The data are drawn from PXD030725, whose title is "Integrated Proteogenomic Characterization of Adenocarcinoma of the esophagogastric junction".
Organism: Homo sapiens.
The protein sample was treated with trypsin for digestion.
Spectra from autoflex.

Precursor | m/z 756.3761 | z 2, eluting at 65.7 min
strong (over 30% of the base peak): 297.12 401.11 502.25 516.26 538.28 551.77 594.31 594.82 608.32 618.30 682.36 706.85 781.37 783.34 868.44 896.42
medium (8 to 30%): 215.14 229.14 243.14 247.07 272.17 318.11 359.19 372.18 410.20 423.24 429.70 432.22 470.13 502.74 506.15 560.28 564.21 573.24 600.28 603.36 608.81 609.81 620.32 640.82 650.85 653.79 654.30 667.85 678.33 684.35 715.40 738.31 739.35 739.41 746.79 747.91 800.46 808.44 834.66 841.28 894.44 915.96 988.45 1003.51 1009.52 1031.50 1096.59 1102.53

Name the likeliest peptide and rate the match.
1. VGMEINHLHALFM, 99%

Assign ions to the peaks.
297.12: y(2)
318.11: int GME
502.25: int NHLH
516.26: b(9)^2
551.77: b(10)^2
608.32: b(11)^2
618.30: y(5)
678.33: y(11)^2
706.85: y(12)^2
781.37: b(7)
868.44: y(7)
894.44: b(8)
1003.51: a(9)
1031.50: b(9)
1102.53: b(10)

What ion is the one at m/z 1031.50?
The annotation at m/z 1031.50 is b(9), which stands for the first 9 residues (VGMEINHLH), charge 1+.

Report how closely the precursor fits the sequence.
We calculate m/z 756.3785, so the error is -3.2 ppm.

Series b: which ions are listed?
b7, b8, b9, b10 and b11.